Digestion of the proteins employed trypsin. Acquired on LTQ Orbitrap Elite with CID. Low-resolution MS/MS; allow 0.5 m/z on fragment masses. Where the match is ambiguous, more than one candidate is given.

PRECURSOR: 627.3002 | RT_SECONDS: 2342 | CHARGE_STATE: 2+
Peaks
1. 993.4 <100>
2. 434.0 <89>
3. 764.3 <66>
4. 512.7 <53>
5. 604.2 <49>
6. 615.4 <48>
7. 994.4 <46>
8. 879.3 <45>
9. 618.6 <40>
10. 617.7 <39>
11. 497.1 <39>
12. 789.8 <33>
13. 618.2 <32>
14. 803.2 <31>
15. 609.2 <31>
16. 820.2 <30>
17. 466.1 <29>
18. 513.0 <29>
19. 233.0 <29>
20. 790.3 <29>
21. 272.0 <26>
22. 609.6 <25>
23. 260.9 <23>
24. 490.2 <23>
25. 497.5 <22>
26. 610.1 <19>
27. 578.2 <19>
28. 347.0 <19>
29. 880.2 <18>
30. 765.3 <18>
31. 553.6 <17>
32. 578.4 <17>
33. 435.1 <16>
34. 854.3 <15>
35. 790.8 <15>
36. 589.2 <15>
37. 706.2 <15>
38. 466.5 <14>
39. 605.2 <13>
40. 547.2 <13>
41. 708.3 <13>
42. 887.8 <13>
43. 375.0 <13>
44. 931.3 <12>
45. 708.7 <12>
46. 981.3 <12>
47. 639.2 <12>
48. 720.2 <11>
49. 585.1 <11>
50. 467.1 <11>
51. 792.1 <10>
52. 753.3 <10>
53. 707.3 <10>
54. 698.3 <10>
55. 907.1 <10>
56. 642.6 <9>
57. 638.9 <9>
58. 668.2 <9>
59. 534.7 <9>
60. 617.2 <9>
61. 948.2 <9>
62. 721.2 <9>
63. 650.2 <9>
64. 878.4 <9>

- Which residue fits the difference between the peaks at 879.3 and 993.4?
  That is a gap of 114.1, so it matches asparagine (N) (residue mass 114.0).

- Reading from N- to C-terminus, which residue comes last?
  Residue: arginine (R).

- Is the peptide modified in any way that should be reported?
  Affirmative: carbamidomethylation on C5.

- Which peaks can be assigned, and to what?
  y4 434.0 | y5 +I 547.2 | y6 +G 604.2 | y7 +C(+57.02) 764.3 | y8 +D 879.3 | y9 +N 993.4 | y9²⁺ 497.1 | y10²⁺ +L 553.6 | b2 +FL 260.9 | b3 +N 375.0 | b4 +D 490.2 | b5 +C(+57.02) 650.2 | b7 +GI 820.2 | b7-NH3 803.2 | a2 233.0 | y3 or a3 347.0 | precursor-H2O²⁺ 618.6 | y4 M+1 435.1 | y6 M+1 605.2 | y7 M+1 765.3 | y8 M+1 880.2 | y9 M+1 994.4

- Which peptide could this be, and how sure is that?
  FLNDC(+57.02)GISTAR 99%

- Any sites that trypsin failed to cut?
  None present.